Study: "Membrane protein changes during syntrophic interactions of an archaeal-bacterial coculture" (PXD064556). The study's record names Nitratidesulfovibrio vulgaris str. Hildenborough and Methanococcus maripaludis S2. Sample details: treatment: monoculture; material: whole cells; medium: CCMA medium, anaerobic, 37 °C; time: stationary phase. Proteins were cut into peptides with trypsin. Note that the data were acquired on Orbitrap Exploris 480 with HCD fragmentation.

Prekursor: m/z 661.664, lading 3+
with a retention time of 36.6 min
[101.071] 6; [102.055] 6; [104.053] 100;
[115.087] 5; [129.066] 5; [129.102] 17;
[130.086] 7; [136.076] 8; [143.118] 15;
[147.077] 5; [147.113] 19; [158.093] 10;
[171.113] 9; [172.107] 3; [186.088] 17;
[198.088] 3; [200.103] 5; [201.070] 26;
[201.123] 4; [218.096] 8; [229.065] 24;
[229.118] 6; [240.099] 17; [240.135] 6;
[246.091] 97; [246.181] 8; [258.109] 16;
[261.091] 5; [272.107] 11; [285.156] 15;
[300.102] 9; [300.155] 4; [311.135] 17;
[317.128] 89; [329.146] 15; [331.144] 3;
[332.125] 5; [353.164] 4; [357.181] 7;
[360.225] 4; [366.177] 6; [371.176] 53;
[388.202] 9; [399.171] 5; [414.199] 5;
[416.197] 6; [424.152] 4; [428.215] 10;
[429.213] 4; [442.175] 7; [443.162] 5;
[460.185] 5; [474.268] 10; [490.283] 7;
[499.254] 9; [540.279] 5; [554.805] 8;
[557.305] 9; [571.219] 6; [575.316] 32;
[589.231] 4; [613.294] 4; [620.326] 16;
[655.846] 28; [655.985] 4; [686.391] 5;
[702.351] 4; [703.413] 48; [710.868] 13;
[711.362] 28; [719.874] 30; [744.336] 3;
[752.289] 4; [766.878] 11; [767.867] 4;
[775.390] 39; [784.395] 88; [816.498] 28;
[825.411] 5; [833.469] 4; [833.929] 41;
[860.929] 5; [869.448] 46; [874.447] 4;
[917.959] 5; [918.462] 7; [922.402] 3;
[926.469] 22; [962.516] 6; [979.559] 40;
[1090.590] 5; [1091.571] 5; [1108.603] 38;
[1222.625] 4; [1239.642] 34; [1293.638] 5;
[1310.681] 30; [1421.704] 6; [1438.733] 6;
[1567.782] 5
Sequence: MNAVEQAMEYIKTNNVK
Reliability: 0.99
Formula: C84H139N23O28S2
Calculated monoisotopic mass: 1981.9601 Da
Matched intensity: 86%
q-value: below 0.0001
Source protein: Glutamine synthetase (glnA, O59648)
Location: 1-17
Species: Methanococcus maripaludis
Neutral mass: 1981.970 Da
Fragment assignments: 147.11 [y1] | 246.18 [y2] | 360.23 [y3] | 474.27 [y4] | 575.32 [y5] | 703.41 [y6] | 816.50 [y7] | 979.56 [y8] | 490.28 [y8++] | 1108.60 [y9] | 554.81 [y9++] | 1239.64 [y10] | 620.33 [y10++] | 1310.68 [y11] | 655.85 [y11++] | 1438.73 [y12] | 719.87 [y12++] | 1567.78 [y13] | 784.40 [y13++] | 833.93 [y14++] | 869.45 [y15++] | 926.47 [y16++] | 246.09 [b2] | 317.13 [b3] | 416.20 [b4] | 744.34 [b7] | 129.10 [y1-H2O] | 130.09 [y1-NH3] | 557.31 [y5-H2O] | 686.39 [y6-NH3] | 1090.59 [y9-H2O] | 1091.57 [y9-NH3] | 1222.63 [y10-NH3] | 1421.70 [y12-NH3] | 710.87 [y12-H2O++] | 711.36 [y12-NH3++] | 775.39 [y13-H2O++] | 825.41 [y14-NH3++] | 860.93 [y15-NH3++] | 917.96 [y16-NH3++] | 229.07 [b2-NH3] | 300.10 [b3-NH3] | 399.17 [b4-NH3] | 218.10 [a2] | 388.20 [a4] | 655.99 [parent-NH3+++] | 143.12 [int(AV-CO)] | 158.09 [int(NA-CO)] | 171.11 [int(AV)] | 172.11 [int(QA-CO)] | 186.09 [int(NA)] | 200.10 [int(QA)] | 201.12 [int(VE-CO)] | 229.12 [int(VE)] | 240.10 [int(EQ-H2O)] | 258.11 [int(EQ)] | 261.09 [int(ME)] | 285.16 [int(NAV)] | 300.16 [int(AVE)] | 311.14 [int(EQA-H2O)] | 329.15 [int(EQA)] | 331.14 [int(QAM)] | 414.20 [int(NAVE)] | 424.15 [int(MEY)] | 428.22 [int(AVEQ)] | 429.21 [int(TNNV)] | 460.19 [int(EQAM)] | 101.07 [Q immonium] | 102.06 [E immonium] | 104.05 [M immonium] | 136.08 [Y immonium] | 918.46 [y16-NH3++ 13C]